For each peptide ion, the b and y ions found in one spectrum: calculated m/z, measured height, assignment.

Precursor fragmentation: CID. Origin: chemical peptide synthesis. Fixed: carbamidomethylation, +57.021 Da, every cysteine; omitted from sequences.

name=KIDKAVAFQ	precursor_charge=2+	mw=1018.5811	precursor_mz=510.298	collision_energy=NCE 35
m/z & intensité & attribution \\
147.076 & 130 & y1 \\
242.186 & 100 & b2 \\
243.158 & 70 & b4^2+ \\
278.676 & 20 & b5^2+ \\
294.145 & 380 & y2 \\
328.211 & 30 & b6^2+ \\
332.195 & 50 & y6^2+ \\
357.213 & 160 & b3 \\
363.729 & 20 & b7^2+ \\
365.182 & 180 & y3 \\
389.708 & 80 & y7^2+ \\
437.263 & 300 & b8^2+ \\
446.250 & 80 & y8^2+ \\
464.250 & 230 & y4 \\
485.308 & 480 & b4 \\
535.287 & 100 & y5 \\
556.345 & 120 & b5 \\
655.414 & 540 & b6 \\
663.382 & 210 & y6 \\
726.451 & 540 & b7 \\
778.409 & 560 & y7 \\
873.519 & 1000 & b8 \\
891.493 & 710 & y8 \\

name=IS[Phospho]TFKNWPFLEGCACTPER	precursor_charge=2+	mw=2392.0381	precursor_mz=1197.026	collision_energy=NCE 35
m/z & intensité & attribution \\
401.214 & 180 & y3 \\
502.262 & 110 & y4 \\
540.216 & 10 & y9^2+ \\
596.758 & 20 & y10^2+ \\
662.293 & 50 & y5 \\
733.330 & 90 & y6 \\
750.850 & 10 & b12^2+ \\
811.858 & 20 & y13^2+ \\
830.865 & 20 & b13^2+ \\
868.880 & 20 & y14^2+ \\
893.360 & 110 & y7 \\
932.927 & 250 & y15^2+ \\
950.382 & 670 & y8 \\
957.423 & 80 & b7 \\
996.923 & 120 & b16^2+ \\
1006.461 & 130 & y16^2+ \\
1045.449 & 10 & b17^2+ \\
1054.476 & 110 & b8 \\
1056.985 & 450 & y17^2+ \\
1079.424 & 240 & y9 \\
1140.484 & 190 & y18^2+ \\
1314.628 & 50 & b10 \\
1339.577 & 40 & y11 \\
1436.630 & 1000 & y12 \\
1443.671 & 120 & b11 \\
1622.709 & 200 & y13 \\
1660.723 & 40 & b13 \\
1736.752 & 210 & y14 \\
1864.847 & 20 & y15 \\
1992.838 & 30 & b16 \\

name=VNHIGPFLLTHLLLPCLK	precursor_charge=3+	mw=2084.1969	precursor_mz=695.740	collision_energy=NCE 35
m/z & intensité & attribution \\
260.197 & 20 & y2 \\
261.145 & 20 & b5^2+ \\
315.686 & 10 & y5^2+ \\
351.178 & 150 & b3 \\
383.206 & 20 & b7^2+ \\
420.228 & 30 & y3 \\
464.262 & 130 & b4 \\
497.299 & 100 & y8^2+ \\
517.280 & 250 & y4 \\
521.283 & 70 & b5 \\
546.814 & 40 & b10^2+ \\
547.823 & 60 & y9^2+ \\
604.365 & 90 & y10^2+ \\
615.343 & 90 & b11^2+ \\
618.336 & 80 & b6 \\
630.364 & 190 & y5 \\
660.907 & 90 & y11^2+ \\
671.885 & 250 & b12^2+ \\
728.427 & 120 & b13^2+ \\
734.441 & 20 & y12^2+ \\
743.448 & 260 & y6 \\
765.404 & 30 & b7 \\
782.968 & 60 & y13^2+ \\
784.969 & 90 & b14^2+ \\
811.479 & 1000 & y14^2+ \\
833.496 & 10 & b15^2+ \\
856.532 & 160 & y7 \\
868.021 & 460 & y15^2+ \\
878.488 & 60 & b8 \\
913.511 & 40 & b16^2+ \\
936.550 & 250 & y16^2+ \\
970.053 & 30 & b17^2+ \\
991.572 & 40 & b9 \\
993.591 & 80 & y8 \\
1092.620 & 40 & b10 \\
1094.639 & 60 & y9 \\

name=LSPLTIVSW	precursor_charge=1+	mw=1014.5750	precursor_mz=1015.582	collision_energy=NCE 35
m/z & intensité & attribution \\
298.176 & 21 & b3 \\
391.198 & 11 & y3 \\
411.260 & 21 & b4 \\
504.282 & 43 & y4 \\
512.308 & 117 & b5 \\
605.329 & 74 & y5 \\
625.392 & 511 & b6 \\
724.460 & 915 & b7 \\
811.492 & 947 & b8 \\
815.466 & 1000 & y7 \\
902.498 & 32 & y8 \\

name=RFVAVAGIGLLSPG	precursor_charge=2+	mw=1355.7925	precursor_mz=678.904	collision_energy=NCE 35
m/z & intensité & attribution \\
260.124 & 150 & y3 \\
373.208 & 20 & y4 \\
403.245 & 30 & b3 \\
436.261 & 30 & b9^2+ \\
474.282 & 30 & b4 \\
486.292 & 20 & y5 \\
492.803 & 170 & b10^2+ \\
543.314 & 310 & y6 \\
549.345 & 340 & b11^2+ \\
573.351 & 180 & b5 \\
592.861 & 520 & b12^2+ \\
641.388 & 90 & b13^2+ \\
644.388 & 90 & b6 \\
656.398 & 80 & y7 \\
701.409 & 20 & b7 \\
713.419 & 50 & y8 \\
784.456 & 130 & y9 \\
814.493 & 240 & b8 \\
871.515 & 80 & b9 \\
883.525 & 20 & y10 \\
954.562 & 20 & y11 \\
984.599 & 170 & b10 \\
1097.683 & 440 & b11 \\
1184.715 & 1000 & b12 \\

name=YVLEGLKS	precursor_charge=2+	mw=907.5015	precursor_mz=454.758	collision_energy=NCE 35
m/z & intensité & attribution \\
234.145 & 50 & y2 \\
263.139 & 400 & b2 \\
323.692 & 20 & y6^2+ \\
347.229 & 10 & y3 \\
376.223 & 50 & b3 \\
402.237 & 90 & b7^2+ \\
404.250 & 110 & y4 \\
505.266 & 60 & b4 \\
533.293 & 140 & y5 \\
562.287 & 10 & b5 \\
646.377 & 1000 & y6 \\
675.371 & 160 & b6 \\
745.445 & 30 & y7 \\
803.466 & 100 & b7 \\